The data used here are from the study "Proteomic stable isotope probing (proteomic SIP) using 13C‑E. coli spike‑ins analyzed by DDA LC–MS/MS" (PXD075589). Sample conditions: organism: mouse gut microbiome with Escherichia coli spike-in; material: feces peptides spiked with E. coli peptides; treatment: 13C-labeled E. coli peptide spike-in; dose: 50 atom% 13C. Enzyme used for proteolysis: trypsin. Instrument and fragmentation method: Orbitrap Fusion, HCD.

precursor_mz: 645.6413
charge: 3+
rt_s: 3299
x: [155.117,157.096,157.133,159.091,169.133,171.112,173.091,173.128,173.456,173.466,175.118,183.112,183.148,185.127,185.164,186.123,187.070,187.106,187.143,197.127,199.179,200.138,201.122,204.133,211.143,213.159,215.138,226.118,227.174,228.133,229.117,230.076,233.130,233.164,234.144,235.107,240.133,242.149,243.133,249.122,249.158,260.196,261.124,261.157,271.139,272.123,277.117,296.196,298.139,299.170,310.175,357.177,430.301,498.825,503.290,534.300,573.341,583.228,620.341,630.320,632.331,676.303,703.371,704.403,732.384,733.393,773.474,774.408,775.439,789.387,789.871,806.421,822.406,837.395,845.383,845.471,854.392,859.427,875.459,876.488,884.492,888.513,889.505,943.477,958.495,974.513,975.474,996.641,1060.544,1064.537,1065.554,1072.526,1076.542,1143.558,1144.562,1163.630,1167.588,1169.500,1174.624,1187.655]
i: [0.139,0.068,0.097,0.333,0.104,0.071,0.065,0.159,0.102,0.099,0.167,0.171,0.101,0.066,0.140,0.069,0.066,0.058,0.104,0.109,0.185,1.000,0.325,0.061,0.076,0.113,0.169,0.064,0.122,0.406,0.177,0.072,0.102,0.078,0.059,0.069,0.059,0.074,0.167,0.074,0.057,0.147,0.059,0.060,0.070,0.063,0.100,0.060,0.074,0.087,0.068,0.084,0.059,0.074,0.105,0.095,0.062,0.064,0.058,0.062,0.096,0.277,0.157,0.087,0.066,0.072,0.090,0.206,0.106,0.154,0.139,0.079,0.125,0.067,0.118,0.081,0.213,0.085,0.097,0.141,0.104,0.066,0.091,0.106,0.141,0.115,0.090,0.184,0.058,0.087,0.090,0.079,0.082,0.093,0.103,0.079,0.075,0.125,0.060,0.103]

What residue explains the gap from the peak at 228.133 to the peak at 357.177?
gap=129.044; residue=glutamate (E); residue mass=129.043

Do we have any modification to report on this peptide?
Yes. The peptide carries the following: carbamidomethylation on C12.

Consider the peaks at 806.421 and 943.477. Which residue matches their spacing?
gap=137.056; residue=histidine (H); residue mass=137.059

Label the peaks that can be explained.
  260.196 y2 +LK
  187.143 y3^2 +L
  620.341 y5 +C[+57.0215]S
  806.421 y6 +W
  943.477 y7 +H
  1072.526 y8 +E
  1143.558 y9 +A
  789.871 y13^2
  854.392 y14^2 +E
  228.133 b2 +NI
  357.177 b3 +E
  789.387 y6-NH3
  845.383 b8-H2O
  200.138 a2
  159.091 imm W
  1144.562 y9+i

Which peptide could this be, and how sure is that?
NIESANYAEHWC[+57.0215]SLLK (99%)

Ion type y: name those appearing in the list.
y2, y3, y5, y6, y7, y8, y9, y13 and y14.

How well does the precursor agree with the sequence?
Calc. m/z 645.6404, error +1.5 ppm.

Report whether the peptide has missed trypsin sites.
There are none.